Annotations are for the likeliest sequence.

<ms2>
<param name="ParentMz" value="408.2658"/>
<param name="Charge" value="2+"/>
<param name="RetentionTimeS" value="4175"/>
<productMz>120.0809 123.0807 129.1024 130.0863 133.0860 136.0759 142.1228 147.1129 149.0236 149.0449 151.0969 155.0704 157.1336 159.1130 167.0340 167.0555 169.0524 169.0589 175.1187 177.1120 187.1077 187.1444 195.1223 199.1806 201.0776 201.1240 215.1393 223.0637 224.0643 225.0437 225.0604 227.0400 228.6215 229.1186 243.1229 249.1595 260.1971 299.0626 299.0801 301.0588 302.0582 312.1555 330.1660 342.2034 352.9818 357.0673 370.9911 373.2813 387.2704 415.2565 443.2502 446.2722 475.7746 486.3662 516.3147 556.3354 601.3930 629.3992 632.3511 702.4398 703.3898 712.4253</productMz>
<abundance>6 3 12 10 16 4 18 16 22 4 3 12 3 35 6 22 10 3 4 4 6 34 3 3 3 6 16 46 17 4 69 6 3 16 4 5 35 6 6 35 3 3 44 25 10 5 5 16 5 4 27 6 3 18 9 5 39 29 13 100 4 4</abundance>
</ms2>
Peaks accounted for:
702.4398 → y6
330.1660 → b3
601.3930 → y5
260.1971 → y2
187.1444 → a2
443.2502 → b4
342.2034 → int DLL
486.3662 → y4
215.1393 → b2
373.2813 → y3
147.1129 → y1
129.1024 → y1-H2O
130.0863 → y1-NH3
556.3354 → b5
415.2565 → a4
312.1555 → b3-H2O
Top hit: LTDLLLK [0.35]; alternatively LTDLLIK [0.30]; alternatively LTDILLK [0.30]
The I/L forms fit the peaks equally well.
Measured neutral mass: 814.517 Da

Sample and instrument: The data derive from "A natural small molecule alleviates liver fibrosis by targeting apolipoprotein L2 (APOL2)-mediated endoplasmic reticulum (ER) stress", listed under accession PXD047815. Taxon: Homo sapiens. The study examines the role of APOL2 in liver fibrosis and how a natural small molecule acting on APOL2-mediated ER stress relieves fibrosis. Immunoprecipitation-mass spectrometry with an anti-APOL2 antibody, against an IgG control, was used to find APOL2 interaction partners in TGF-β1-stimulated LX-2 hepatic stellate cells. Experimental condition: strain: LX-2; material: cell lysate; treatment: TGF-β1. Digestion protease: trypsin. Acquisition details: instrument Q Exactive, fragmentation HCD.